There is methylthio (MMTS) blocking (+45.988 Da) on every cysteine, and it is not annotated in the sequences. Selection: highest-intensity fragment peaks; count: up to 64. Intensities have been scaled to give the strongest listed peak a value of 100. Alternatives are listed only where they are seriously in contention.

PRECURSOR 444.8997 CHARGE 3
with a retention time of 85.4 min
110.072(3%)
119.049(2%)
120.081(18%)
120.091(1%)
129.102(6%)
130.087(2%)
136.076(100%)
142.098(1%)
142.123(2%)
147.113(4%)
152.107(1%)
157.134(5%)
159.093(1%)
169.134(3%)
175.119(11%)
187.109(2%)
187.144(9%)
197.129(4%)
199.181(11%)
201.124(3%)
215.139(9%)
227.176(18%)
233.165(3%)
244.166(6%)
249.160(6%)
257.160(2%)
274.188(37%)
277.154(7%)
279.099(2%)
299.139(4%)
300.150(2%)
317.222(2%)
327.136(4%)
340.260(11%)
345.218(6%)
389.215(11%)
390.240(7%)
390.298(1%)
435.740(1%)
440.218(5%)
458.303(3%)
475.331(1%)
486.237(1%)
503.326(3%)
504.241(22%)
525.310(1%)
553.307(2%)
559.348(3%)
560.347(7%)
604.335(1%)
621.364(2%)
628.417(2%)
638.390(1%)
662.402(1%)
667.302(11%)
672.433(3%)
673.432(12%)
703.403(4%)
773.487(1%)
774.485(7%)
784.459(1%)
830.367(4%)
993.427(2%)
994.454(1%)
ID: LLLYYYDDVR
Probability correct: 99%
PTMs: none | Elemental formula: C64H93N13O18 | Calculated monoisotopic mass: 1331.6762 Da | Precursor error: +0.8 ppm | Matched intensity: 65% | Cleavages seen: 8 of 9 | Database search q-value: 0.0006 | Source protein: Long-chain-fatty-acid--CoA ligase 1 (Acsl1, P18163) | Position in protein: 82-91 | Protein's organism: Rattus norvegicus | Residues whose order the peaks leave open: none
Peaks accounted for:
175.119 y1
274.188 y2
389.215 y3
504.241 y4
667.302 y5
830.367 y6
993.427 y7
227.176 b2
340.260 b3
503.326 b4
257.160 y2-NH3
199.181 a2
475.331 a4
249.160 int LY-CO
277.154 int LY
279.099 int YD
299.139 int YY-CO
327.136 int YY
390.240 int LLY
440.218 int LYY
553.307 int LLYY
136.076 immonium Y

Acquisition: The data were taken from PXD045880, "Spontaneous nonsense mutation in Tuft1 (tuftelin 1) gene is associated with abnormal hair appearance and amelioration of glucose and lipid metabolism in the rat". Sample from Rattus norvegicus. Recorded for this sample: strain: BXH6 recombinant inbred; material: liver; genotype: Tuft1 nonsense mutant. Proteins were proteolysed with trypsin. Acquisition details: instrument Orbitrap Exploris 480, fragmentation HCD.